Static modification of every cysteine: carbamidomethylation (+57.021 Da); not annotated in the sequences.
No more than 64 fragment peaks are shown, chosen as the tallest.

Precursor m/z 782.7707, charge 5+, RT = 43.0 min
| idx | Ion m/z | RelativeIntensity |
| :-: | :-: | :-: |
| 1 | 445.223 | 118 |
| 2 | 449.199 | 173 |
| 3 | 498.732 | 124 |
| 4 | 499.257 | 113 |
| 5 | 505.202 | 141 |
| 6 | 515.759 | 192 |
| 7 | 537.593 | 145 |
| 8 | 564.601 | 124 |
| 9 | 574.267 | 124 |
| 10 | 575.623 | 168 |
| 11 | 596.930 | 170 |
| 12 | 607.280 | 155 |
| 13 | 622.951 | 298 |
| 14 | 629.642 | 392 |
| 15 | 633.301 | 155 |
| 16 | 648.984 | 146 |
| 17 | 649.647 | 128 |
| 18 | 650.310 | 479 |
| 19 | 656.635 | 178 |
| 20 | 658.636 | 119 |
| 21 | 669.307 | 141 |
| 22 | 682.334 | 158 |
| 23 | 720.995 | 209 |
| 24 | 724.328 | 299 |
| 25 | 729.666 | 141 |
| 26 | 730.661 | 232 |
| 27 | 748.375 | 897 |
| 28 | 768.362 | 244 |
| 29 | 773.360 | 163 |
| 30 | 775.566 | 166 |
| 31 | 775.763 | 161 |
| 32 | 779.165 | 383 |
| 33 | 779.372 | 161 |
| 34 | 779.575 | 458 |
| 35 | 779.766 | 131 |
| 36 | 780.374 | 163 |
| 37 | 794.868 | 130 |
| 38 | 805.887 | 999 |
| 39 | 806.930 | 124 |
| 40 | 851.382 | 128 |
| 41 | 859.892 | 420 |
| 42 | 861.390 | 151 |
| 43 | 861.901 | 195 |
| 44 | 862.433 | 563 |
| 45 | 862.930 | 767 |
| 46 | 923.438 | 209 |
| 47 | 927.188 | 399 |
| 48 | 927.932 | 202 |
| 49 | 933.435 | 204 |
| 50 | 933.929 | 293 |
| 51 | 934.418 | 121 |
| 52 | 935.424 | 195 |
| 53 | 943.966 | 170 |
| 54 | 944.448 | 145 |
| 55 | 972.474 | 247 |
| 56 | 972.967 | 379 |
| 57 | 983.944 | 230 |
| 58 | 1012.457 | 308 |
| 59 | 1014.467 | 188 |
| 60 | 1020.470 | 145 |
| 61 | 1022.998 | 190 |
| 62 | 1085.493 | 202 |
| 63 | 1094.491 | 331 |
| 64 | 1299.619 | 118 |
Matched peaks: 1299.619 y11, 650.310 y11^2+, 748.375 y13^2+, 499.257 y13^3+, 805.887 y14^2+, 537.593 y14^3+, 862.433 y15^2+, 943.966 y16^2+, 629.642 y16^3+, 972.474 y17^2+, 1022.998 y18^2+, 682.334 y18^3+, 923.438 y24^3+, 1014.467 b10, 859.892 b16^2+, 933.435 b17^2+, 983.944 b18^2+, 1012.457 b19^2+, 729.666 b20^3+, 498.732 b10-H2O^2+, 851.382 b16-NH3^2+, 1085.493 b20-NH3^2+, 779.165 precursor-H2O^5+, 779.372 precursor-NH3^5+, 779.575 precursor-NH3^5+ iso1, 862.930 y15^2+ iso1, 933.929 b17^2+ iso1
Suggested sequence: GFSADHSQIAQTKDTMFTGYLDPVQAKDYFAEAEK
Conf.: strong
Not ruled out: none
PTMs: none
Chemical formula: C174H257N43O58S
Calculated mass: 3908.8203 Da
Mass error: -0.8 ppm
Cleavages seen: 10 of 34
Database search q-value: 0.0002
Protein match: Major capsid protein (14, Q9B0A7)
Location: 2-36
Organism: Mycobacterium phage
Measured neutral mass: 3908.817 Da

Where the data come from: The origin of the sample is Mycobacterium phage Bxb1. Sample details: material: purified phage particles; extract: SDS lysate, S-trap tryptic digest. The proteins were cleaved with trypsin. Spectra from timsTOF Pro 2.